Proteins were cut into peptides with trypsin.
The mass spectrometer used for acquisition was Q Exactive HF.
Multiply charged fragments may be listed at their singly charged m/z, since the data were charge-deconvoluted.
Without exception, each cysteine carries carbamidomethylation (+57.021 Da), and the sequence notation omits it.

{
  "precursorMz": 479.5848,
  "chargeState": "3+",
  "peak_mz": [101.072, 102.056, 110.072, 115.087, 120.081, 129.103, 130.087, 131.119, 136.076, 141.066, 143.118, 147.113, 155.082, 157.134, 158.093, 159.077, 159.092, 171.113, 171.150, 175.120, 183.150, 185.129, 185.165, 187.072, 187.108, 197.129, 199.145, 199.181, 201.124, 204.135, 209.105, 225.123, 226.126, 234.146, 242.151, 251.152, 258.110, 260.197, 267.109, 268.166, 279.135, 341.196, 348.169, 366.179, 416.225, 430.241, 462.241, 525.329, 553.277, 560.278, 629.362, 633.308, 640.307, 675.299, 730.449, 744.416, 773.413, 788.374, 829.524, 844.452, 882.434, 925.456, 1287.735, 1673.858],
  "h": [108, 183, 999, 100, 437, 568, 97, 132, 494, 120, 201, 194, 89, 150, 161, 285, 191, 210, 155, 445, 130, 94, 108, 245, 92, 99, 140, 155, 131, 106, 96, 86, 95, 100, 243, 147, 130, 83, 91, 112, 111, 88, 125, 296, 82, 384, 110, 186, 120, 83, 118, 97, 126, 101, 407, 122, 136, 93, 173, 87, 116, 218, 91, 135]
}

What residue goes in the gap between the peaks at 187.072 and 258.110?
The gap is 71.038, which matches alanine (A), residue mass 71.037.

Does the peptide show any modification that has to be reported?
No.

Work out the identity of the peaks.
147.113 is y1; 204.135 is y2; 341.196 is y3; 553.277 is y5; 640.307 is y6; 882.434 is y8; 187.072 is b2; 258.110 is b3; 129.103 is y1-H2O; 130.087 is y1-NH3; 187.108 is y2-NH3; 159.077 is a2; 242.151 is AAV internal; 102.056 is imm(E); 110.072 is imm(H)

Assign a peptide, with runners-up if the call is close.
{"DAAVVVLESPDHGK": "high, 99%"}

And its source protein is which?
Tyrocidine synthase 3 (tycC7, A0ABY3ZDT2), residues 672 to 685.

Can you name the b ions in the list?
b2 and b3.